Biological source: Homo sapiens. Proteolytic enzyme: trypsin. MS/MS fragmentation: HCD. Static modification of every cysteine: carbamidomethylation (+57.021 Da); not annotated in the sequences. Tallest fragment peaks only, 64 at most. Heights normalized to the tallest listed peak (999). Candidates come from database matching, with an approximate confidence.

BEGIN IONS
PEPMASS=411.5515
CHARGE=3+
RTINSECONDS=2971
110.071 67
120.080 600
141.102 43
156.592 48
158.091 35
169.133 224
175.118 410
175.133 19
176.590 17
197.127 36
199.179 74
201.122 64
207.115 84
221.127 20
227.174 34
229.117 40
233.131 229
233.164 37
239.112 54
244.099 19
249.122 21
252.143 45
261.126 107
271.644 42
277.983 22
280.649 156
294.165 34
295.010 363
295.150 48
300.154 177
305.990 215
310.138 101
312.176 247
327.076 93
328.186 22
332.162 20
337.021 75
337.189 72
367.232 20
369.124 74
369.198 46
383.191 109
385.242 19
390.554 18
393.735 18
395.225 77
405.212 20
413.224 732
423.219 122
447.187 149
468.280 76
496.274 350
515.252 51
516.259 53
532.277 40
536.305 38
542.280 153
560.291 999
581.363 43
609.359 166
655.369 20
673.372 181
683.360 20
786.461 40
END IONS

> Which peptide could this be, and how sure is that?
M(ox)LADLLFTHR (confident, 99%)

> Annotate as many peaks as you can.
H immonium = 110.07; F immonium = 120.08; y2++ = 156.59; y1-NH3 = 158.09; y1 = 175.12; b2-CH4SO = 197.13; int. LL-CO = 199.18; int. DL-CO = 201.12; y3++ = 207.12; int. FT-CO = 221.13; int. LL = 227.17; int. DL = 229.12; a2 = 233.13; int. TH = 239.11; int. FT = 249.12; b2 = 261.13; y4-H2O++ = 271.64; y4++ = 280.65; y2-H2O = 294.17; y2-NH3 = 295.15; int. LAD = 300.15; y2 = 312.18; y5-H2O++ = 328.19; b3 = 332.16; y5++ = 337.19; b4-CH4SO = 383.19; y6++ = 393.74; y3 = 413.22; b4 = 447.19; b5-CH4SO = 496.27; y4-H2O = 542.28; y4 = 560.29; b6-CH4SO = 609.36; y5-H2O = 655.37; y6 = 786.46

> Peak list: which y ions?
y1, y2, y3, y4, y5 and y6.

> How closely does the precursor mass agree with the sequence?
Error in ppm: -4.6 (calculated m/z 411.5534).

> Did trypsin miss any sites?
Missed sites: 0.